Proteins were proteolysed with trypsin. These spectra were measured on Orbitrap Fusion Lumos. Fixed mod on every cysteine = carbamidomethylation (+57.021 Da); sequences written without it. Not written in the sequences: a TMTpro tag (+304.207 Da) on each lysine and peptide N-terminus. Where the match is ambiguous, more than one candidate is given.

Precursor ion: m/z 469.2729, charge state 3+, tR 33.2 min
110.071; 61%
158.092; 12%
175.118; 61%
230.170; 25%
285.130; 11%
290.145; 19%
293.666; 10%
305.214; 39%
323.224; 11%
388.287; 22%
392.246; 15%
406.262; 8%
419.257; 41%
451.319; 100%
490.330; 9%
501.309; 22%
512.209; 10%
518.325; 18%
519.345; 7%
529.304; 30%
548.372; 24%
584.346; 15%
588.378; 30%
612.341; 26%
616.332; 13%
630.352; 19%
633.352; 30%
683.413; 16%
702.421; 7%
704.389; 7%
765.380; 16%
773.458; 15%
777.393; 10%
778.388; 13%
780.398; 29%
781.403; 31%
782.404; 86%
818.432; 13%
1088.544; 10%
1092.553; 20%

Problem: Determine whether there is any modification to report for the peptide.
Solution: Yes (deamidation on N3).

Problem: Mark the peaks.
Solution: {"451.319": "y1", "588.378": "y2", "702.421": "y4", "773.458": "y5", "419.257": "b1", "518.325": "b2", "633.352": "b3", "704.389": "b4", "818.432": "b6", "490.330": "a2", "110.071": "imm. H", "305.214": "tag ion"}

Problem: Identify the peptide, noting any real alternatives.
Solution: NVN(deam)AGGHK
Match confidence: 99%

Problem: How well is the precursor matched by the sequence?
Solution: Referenced to the computed m/z of 469.2730, the error is -0.1 ppm.

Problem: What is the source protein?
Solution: Non-selective voltage-gated ion channel VDAC1 (Vdac1, Q60932), residues 280 to 287.

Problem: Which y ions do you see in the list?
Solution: y1, y2, y4 and y5.